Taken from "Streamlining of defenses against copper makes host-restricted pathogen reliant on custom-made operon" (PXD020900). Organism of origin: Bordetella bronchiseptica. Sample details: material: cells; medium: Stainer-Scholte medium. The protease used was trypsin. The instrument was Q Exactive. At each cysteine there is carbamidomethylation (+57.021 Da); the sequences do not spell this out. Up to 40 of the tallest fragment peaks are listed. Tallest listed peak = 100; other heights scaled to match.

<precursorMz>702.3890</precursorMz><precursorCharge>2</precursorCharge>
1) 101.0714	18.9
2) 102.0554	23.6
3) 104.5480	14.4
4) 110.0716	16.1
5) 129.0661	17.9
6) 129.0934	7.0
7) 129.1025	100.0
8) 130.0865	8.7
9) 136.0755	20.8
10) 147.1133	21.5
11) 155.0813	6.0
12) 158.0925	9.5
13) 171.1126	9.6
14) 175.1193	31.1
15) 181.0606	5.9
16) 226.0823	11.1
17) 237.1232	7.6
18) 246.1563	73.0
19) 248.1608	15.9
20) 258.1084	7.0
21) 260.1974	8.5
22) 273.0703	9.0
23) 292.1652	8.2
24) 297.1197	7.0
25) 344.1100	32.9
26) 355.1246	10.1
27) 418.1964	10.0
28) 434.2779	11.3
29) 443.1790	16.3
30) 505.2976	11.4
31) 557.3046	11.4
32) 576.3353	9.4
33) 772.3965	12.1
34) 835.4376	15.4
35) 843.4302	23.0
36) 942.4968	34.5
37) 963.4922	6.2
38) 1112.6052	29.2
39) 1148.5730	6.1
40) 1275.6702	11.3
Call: KYGIVASQPVDAR, 99%
Modified residues: none | Elemental formula: C62H102N18O19 | Calculated mass: 1402.7569 Da | Explained intensity: 40% | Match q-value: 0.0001 | Protein: UTP--glucose-1-phosphate uridylyltransferase (galU_2, A0ABR4RAU0) | Location: 170-182 | Organism: Bordetella bronchiseptica | Precursor neutral mass: 1402.763 Da | Order taken from the database: G3-I4, S7-Q8, P9-D11
Matched peaks: {"y1 +R": 175.1193, "y2 +A": 246.1563, "y5 +PVD": 557.3046, "y7 +SQ": 772.3965, "y8 +A": 843.4302, "y9 +V": 942.4968, "y11 +GI": 1112.6052, "y12 +Y": 1275.6702, "b2 +KY": 292.1652, "y1-NH3": 158.0925, "imm Q": 101.0714, "imm Y": 136.0755}
Apparently also in the isolation window: GAENAQCVAGSITK, 2+, precursor 703.34. Ions: b2 129.0661, y1 147.1133, y2 248.1608, b3 258.1084, y5 505.2976, y6 576.3353, y8 835.4376, y9 963.4922, y11 1148.5730